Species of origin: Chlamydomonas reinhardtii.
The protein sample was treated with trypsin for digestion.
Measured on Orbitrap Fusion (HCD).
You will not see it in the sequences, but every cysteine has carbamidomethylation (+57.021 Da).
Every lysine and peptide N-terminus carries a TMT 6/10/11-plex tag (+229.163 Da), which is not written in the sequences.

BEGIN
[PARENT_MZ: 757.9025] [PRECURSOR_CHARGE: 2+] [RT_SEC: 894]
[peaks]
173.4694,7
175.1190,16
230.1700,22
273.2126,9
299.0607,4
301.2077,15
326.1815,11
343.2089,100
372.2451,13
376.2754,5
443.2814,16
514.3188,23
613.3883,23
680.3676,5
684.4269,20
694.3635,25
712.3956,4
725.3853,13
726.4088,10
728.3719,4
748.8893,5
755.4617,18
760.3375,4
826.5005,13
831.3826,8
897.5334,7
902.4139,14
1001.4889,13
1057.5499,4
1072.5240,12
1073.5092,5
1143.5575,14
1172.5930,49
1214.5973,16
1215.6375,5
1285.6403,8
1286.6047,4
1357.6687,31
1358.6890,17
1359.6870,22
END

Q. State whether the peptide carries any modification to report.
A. No reportable modification.

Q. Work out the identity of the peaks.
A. {"y1": 175.1190, "whole tag": 230.1700, "a1": 273.2126, "b1": 301.2077, "y3-NH3": 326.1815, "y3": 343.2089, "b2": 372.2451, "b3": 443.2814, "b4": 514.3188, "b5": 613.3883, "b6": 684.4269, "precursor-H2O^2": 748.8893, "b7": 755.4617, "y7": 760.3375, "b8": 826.5005, "y8": 831.3826, "b9": 897.5334, "y9": 902.4139, "y10": 1001.4889, "y11": 1072.5240, "y12": 1143.5575, "b11": 1172.5930, "y13": 1214.5973}

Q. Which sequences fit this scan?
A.
1. AAAAVAAAACDPAR - very high

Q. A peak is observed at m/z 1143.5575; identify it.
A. m/z 1143.5575 is labelled y12, which refers to the last 12 residues (AAVAAAACDPAR), charge 1+.

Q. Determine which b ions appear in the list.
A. b1, b2, b3, b4, b5, b6, b7, b8, b9 and b11.

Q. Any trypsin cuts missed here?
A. No site was missed.